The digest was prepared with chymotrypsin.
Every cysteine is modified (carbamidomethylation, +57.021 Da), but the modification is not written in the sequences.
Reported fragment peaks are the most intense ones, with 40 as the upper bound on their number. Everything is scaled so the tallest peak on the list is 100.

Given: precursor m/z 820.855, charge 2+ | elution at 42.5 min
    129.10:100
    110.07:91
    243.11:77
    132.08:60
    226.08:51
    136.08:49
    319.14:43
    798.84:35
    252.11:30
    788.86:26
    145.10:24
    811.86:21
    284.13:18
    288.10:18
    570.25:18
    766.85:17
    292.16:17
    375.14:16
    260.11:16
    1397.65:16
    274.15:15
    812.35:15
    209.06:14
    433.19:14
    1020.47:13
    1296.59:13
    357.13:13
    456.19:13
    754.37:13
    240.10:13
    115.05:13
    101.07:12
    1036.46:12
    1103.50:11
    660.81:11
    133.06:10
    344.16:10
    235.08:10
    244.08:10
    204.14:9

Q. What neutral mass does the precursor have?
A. A neutral mass of 1639.695 Da follows from (m/z − 1.00728) × 2.

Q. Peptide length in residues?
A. Residues: 13.

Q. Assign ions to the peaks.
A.
* 110.07 = imm(H)
* 136.08 = imm(Y)
* 319.14 = y2
* 788.86 = precursor-CH4SO++
* 288.10 = b2
* 570.25 = y4
* 375.14 = b3
* 260.11 = a2
* 433.19 = y3
* 1020.47 = y8
* 357.13 = b3-H2O
* 456.19 = b4-H2O
* 754.37 = y6

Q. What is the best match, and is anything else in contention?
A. (+26.02)-TCSVM(+15.99)HEALHNHY
Reliability: fairly confident

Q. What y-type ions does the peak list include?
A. y2, y3, y4, y6 and y8.